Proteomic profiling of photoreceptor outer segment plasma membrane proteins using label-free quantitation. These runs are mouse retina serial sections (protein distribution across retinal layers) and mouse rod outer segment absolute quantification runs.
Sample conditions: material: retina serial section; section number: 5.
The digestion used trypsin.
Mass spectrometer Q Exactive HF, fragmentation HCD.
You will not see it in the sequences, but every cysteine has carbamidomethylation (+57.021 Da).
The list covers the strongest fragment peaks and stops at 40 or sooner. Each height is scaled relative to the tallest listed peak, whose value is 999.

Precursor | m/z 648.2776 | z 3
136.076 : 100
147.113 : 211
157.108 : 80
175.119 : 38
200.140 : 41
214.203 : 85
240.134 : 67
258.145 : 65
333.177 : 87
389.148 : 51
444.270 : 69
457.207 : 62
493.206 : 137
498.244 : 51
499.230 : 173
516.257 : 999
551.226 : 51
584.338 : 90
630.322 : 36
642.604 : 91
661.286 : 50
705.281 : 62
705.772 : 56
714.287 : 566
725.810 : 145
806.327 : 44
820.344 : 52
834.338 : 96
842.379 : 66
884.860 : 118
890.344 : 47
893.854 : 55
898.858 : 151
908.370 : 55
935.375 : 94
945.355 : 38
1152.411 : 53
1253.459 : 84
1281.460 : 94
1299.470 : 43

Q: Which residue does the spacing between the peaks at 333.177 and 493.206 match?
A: Peak-to-peak difference 160.029; matches cysteine (C) with carbamidomethylation, residue mass 160.031.

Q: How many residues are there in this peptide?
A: A total of 15 residues.

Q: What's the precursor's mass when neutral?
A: That works out to 1941.811 Da: (m/z − 1.00728) × 3.

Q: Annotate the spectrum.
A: 147.113 y(1)+ +K, 333.177 y(3)+ +GE, 493.206 y(4)+ +C, 551.226 y(8)++, 714.287 y(11)++ +PND, 893.854 y(14)++ +PFD, 516.257 b(4)+, 842.379 b(7)+ +PND, 661.286 b(10)++ +RCY, 725.810 b(11)++ +E, 834.338 b(13)++ +CG, 898.858 b(14)++ +E, 258.145 y(2)-H2O+, 705.281 y(11)-H2O++, 705.772 y(11)-NH3++, 884.860 y(14)-H2O++, 498.244 b(4)-H2O+, 499.230 b(4)-NH3+, 890.344 b(14)-NH3++, 642.604 precursor-NH3+++, 457.207 internal-PFDP, 806.327 internal-PNDRCY, 136.076 imm. Y

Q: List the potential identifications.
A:
- RPFDPNDRCYECGEK | 0.99